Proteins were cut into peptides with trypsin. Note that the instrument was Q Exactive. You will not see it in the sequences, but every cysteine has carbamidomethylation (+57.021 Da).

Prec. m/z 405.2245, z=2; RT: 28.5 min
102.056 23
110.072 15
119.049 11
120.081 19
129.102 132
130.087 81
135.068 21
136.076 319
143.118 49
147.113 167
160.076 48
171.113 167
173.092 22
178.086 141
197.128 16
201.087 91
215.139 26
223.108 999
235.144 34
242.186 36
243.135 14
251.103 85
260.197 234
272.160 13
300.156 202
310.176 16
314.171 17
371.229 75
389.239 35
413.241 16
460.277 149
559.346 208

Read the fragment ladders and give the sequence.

Charge 2+ and m/z 405.2245 put the neutral mass of the precursor at 808.434 Da.

Series: y; read from: C-terminus; start: water plus a proton (19.018):
y1 147.113: +128.095 = K
y2 260.197: +113.084 = L/I
y3 389.239: +129.042 = E
y4 460.277: +71.038 = A
y5 559.346: +99.069 = V
MH+ - last y ion: 250.10 = a gap consistent with S + Y

Sequence with mass gaps: (250.10 Da)VAELK. Each L may be isoleucine.

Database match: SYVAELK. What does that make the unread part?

250.10 Da is SY, whose residues add up to 250.095.
The peptide's calculated mass is 808.433 Da.

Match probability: 99%
Peak identities:
E immonium 102.056
y1-H2O 129.102
y1-NH3 130.087
Y immonium 136.076
int(VA-CO) 143.118
y1 147.113
int(VA) 171.113
int(AE-CO) 173.092
int(AE) 201.087
int(EL-CO) 215.139
a2 223.108
y2-H2O 242.186
int(EL) 243.135
b2 251.103
y2 260.197
int(VAE) 300.156
int(AEL) 314.171
y3-H2O 371.229
y3 389.239
int(VAEL) 413.241
y4 460.277
y5 559.346